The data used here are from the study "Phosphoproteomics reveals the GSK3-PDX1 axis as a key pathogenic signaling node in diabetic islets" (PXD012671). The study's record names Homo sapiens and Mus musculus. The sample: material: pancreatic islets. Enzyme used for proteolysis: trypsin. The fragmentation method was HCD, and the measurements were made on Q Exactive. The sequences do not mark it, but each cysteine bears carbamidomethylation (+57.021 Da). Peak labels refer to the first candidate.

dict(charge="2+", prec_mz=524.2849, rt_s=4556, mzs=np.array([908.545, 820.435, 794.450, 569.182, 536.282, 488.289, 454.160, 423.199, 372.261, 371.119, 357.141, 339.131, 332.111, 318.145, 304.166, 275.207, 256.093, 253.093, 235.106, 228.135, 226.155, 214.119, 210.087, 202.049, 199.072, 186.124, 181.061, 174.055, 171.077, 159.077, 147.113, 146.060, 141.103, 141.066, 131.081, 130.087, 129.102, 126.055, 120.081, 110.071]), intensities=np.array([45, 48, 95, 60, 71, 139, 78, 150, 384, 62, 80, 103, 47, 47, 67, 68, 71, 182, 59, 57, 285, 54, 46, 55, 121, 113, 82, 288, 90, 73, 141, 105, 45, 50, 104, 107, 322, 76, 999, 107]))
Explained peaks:
mz,ion
147.113,y1 +K
488.289,y4 +PPF
820.435,y7 +FAN
228.135,b2 +LN
129.102,y1-H2O
130.087,y1-NH3
120.081,imm(F)
Candidates, best first: {"LNFANPPFK": 0.90}
Formula: C51H74N12O12
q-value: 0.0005
Protein: Dual specificity mitogen-activated protein kinase kinase 4 (MAP2K4, P45985)
Species: Homo sapiens
Precursor neutral mass: 1046.555 Da
Residues whose order the peaks leave open: L1-N2, F3-N5, P6-F8